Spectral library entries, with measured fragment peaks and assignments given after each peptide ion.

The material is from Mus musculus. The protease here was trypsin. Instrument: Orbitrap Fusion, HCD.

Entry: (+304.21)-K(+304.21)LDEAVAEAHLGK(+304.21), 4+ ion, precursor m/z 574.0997
102.0552:35 (E immonium);
110.0715:81 (H immonium);
173.4977:48;
175.1193:26;
181.1085:8;
183.1133:10;
195.6561:11;
201.1239:17;
209.1039:14;
223.1562:9;
226.0830:10;
230.1704:9;
243.1094:8;
285.6837:8;
288.2034:10;
294.6891:10;
305.2157:14 (intact tag);
351.2315:6;
369.2633:10 (b1 2+);
379.7469:16 (y4 2+);
385.2217:6;
390.3042:9;
402.2474:22;
415.2673:7 (y5 2+);
418.3010:34;
451.3215:10 (y1);
483.3199:21 (b3 2+);
501.3400:17;
508.3441:87 (y2);
519.3489:29;
530.3071:17;
547.8414:24 (b4 2+);
558.3235:8 (b10 3+);
569.3626:8;
578.3882:9;
583.3600:61 (b5 2+);
588.3700:60;
606.3810:94;
621.4279:60 (y3);
627.3224:11;
632.8934:52 (b6 2+);
644.3497:73;
668.4130:57 (b7 2+);
691.4709:16;
701.4544:18;
711.4197:9;
713.7581:7;
719.4649:61;
732.4366:10;
732.9346:69 (b8 2+);
755.3845:14;
756.3713:14;
758.4861:10 (y4);
768.4521:42 (b9 2+);
773.3919:91;
784.3651:9;
820.5117:7;
848.5079:100;
855.4316:8;
872.4608:52;
983.4941:13;
987.0544:7;
991.0604:7;
1001.5029:27
Probability: 0.99

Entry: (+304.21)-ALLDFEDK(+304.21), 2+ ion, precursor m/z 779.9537
120.0811:12 (F immonium);
136.0760:11;
155.0820:6;
173.4968:59;
173.5061:12;
179.1700:6;
212.1035:9;
228.1344:6;
230.1709:32;
232.1779:6;
233.1813:14;
305.2160:34 (intact tag);
348.2584:11 (a1);
376.2534:41 (b1);
388.2902:12;
390.3057:6;
418.3009:14;
419.2598:27;
423.7374:6;
451.3223:100 (y1);
476.7002:6;
489.3378:39 (b2);
504.3454:8;
532.3441:39;
548.3754:13;
550.3918:13;
566.3497:18 (y2);
574.4253:6 (a3);
602.4236:18 (b3);
637.4235:32;
667.4102:7;
695.4066:49;
700.4365:11;
717.4490:47 (b4);
735.4563:6;
750.5067:23;
783.4660:5;
802.4776:6;
806.5165:6;
808.4915:41;
842.4633:25 (y4);
863.5934:10;
864.5181:14 (b5);
865.4964:10;
921.5749:15;
922.5787:16;
929.5425:6;
957.4886:17 (y5);
993.5623:15 (b6);
1008.6122:8;
1070.5723:19 (y6);
1089.6744:7;
1090.6674:11;
1108.5897:29 (b7);
1183.6556:11 (y7);
1329.7400:10;
1396.7855:14;
1397.7725:28;
1398.7701:29;
1399.7531:8;
1400.7794:13;
1401.7847:21;
1402.7601:6;
1403.7885:22
Probability: 0.99